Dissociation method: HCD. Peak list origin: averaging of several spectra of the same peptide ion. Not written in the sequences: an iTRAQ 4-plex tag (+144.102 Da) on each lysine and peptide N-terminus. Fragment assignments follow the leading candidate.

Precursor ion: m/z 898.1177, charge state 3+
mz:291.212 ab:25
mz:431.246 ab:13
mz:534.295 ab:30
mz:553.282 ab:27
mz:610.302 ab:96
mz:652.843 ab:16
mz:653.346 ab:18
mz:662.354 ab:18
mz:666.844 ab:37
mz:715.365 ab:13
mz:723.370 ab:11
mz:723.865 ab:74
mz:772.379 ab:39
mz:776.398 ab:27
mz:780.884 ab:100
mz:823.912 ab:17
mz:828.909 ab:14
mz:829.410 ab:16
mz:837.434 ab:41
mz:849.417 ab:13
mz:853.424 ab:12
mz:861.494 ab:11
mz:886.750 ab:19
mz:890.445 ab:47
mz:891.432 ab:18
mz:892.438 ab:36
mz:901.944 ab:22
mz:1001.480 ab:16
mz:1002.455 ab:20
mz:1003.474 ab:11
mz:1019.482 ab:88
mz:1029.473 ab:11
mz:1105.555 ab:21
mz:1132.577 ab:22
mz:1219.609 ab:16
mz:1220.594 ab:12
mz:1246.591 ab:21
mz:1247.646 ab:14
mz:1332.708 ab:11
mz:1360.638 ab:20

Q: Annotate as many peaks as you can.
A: 291.212 [y1], 534.295 [y3], 662.354 [y4], 776.398 [y5], 890.445 [y6], 1019.482 [y7], 1132.577 [y8], 1246.591 [y9], 1360.638 [y10], 861.494 [b5], 431.246 [b5++], 1105.555 [b7], 553.282 [b7++], 1219.609 [b8], 610.302 [b8++], 1332.708 [b9], 666.844 [b9++], 723.865 [b10++], 780.884 [b11++], 837.434 [b12++], 901.944 [b13++], 1001.480 [y7-H2O], 1002.455 [y7-NH3], 715.365 [b10-NH3++], 772.379 [b11-NH3++], 828.909 [b12-NH3++], 892.438 [precursor-NH3+++], 829.410 [b12-NH3++ isotope], 1003.474 [y7-NH3 isotope], 1220.594 [b8 isotope]

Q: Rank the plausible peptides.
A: KELSDEDNLNNIENNQNEK (very high, 99%)

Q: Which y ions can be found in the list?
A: y1, y3, y4, y5, y6, y7, y8, y9 and y10.